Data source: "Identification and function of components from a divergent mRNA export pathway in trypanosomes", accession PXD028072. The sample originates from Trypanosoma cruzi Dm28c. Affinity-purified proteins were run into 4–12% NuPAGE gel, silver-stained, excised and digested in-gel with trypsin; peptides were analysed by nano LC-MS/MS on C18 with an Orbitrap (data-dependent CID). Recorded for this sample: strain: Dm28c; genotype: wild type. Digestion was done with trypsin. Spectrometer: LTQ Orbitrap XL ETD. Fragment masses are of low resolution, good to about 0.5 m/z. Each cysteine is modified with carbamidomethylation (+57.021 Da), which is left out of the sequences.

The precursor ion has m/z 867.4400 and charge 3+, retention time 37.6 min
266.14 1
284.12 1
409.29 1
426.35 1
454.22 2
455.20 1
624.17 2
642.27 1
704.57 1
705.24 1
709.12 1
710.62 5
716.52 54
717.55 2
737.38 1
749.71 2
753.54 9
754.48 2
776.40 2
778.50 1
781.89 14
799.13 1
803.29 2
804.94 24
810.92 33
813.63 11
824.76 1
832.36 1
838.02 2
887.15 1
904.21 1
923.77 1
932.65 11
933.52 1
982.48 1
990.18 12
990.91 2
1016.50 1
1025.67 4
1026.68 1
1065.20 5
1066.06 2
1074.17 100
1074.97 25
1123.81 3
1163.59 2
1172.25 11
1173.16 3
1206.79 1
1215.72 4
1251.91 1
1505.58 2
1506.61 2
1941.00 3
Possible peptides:
1. VASPVPADGTTVPTTSQSQASKDVEK (prob. 99%)
Mods: none | Molecular formula: C109H182N30O43 | Theoretical neutral mass: 2599.2977 Da | Precursor error: +0.2 ppm | Intensity explained: 76% | Source protein: NTF2 domain-containing protein (TCDM_02323, V5BLZ3) | Position in protein: 192-217
Fragment matches: b5 = 454.22, y21^3 = 716.52, y14^2 = 753.54, y23^3 = 781.89, y15^2 = 803.29, y24-18^3 or b17^2 = 804.94, y24^3 = 810.92, y18^2 = 932.65, y19^2 = 990.18, y20^2 = 1025.67, y21-18^2 = 1065.20, y21^2 = 1074.17, y22^2 = 1123.81, y23^2 = 1172.25, y24^2 = 1215.72, y14 = 1505.58, y14 13C = 1506.61